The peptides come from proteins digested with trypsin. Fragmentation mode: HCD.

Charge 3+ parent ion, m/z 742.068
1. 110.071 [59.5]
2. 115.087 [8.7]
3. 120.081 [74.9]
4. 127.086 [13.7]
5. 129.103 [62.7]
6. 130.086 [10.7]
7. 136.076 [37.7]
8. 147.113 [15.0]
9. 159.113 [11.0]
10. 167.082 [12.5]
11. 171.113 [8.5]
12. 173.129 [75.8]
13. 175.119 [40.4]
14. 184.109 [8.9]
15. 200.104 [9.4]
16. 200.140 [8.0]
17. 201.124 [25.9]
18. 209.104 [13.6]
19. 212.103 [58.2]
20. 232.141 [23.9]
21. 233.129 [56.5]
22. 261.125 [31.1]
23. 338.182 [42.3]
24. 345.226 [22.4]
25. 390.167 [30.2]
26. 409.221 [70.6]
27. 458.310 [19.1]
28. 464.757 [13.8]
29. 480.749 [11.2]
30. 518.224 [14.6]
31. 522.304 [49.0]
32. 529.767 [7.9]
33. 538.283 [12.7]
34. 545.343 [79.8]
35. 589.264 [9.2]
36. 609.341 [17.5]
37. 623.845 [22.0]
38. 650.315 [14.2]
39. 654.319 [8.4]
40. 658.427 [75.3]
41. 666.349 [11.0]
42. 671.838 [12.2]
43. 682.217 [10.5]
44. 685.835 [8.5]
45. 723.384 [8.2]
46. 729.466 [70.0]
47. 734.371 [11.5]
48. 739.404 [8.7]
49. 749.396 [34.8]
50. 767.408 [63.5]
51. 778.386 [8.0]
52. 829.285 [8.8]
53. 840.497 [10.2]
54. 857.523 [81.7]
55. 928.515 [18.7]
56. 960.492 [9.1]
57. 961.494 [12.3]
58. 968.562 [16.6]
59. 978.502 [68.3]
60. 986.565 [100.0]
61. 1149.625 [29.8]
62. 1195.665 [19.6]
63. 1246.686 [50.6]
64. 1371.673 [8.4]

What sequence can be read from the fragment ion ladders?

The 3+ precursor ion, m/z 742.068, has neutral mass 2223.182 Da.

Here is the y series, read from the C-terminus and starting from water plus a proton (19.018):
y1 175.119: +156.101 = R
y2 232.141: +57.022 = G
y3 345.226: +113.085 = L/I
y4 458.310: +113.084 = L/I
y5 545.343: +87.033 = S
y6 658.427: +113.084 = L/I
y7 729.466: +71.039 = A
y8 857.523: +128.057 = Q
y9 986.565: +129.042 = E
y10 1149.625: +163.060 = Y
y11 1246.686: +97.061 = P
MH+ - last y ion: 977.50 = a gap, not read here

b ladder, starting at 1.007 for a proton, read from the N-terminus:
b2 201.124: +200.117 = possibly L/I + S, or T + V
b3 338.182: +137.058 = H
b4 409.221: +71.039 = A
b5 522.304: +113.083 = L/I
b6 609.341: +87.037 = S
b8 767.408: +158.067 = possibly A + S, or G + T
b10 978.502: +211.094 = possibly N + P

From these steps alone: <gap 200.117>HALS<gap 158.067><gap 211.094>PYEQALSLLGR. I and L are not distinguished.

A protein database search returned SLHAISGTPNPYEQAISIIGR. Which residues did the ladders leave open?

The gap of 200.117 is SL, calculated 200.116.
The gap of 158.067 is GT, calculated 158.069.
The gap of 211.094 is PN, calculated 211.096.
Peptide mass: 2223.165 Da (calculated).

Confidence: probable, 90%
Peak labels: 986.565 -> y9 | 857.523 -> y8 | 545.343 -> y5 | 173.129 -> a2 | 658.427 -> y6 | 409.221 -> b4 | 729.466 -> y7 | 978.502 -> b10 | 767.408 -> b8 | 110.071 -> imm. H | 212.103 -> internal-PN | 233.129 -> internal-PY-CO | 1246.686 -> y11 | 522.304 -> b5 | 338.182 -> b3 | 175.119 -> y1 | 136.076 -> imm. Y | 749.396 -> b8-H2O | 261.125 -> internal-PY | 390.167 -> internal-PYE | 1149.625 -> y10 | 201.124 -> b2 | 232.141 -> y2 | 345.226 -> y3 | 623.845 -> y11 2+ | 458.310 -> y4 | 609.341 -> b6 | 968.562 -> y9-H2O | 518.224 -> internal-PYEQ | 209.104 -> internal-HA | 538.283 -> b11 2+ | 480.749 -> b10-H2O 2+ | 840.497 -> y8-NH3 | 200.104 -> internal-QA | 589.264 -> internal-PYEQA | 960.492 -> b10-H2O | 184.109 -> internal-PN-CO | 171.113 -> internal-IG | 529.767 -> b11-NH3 2+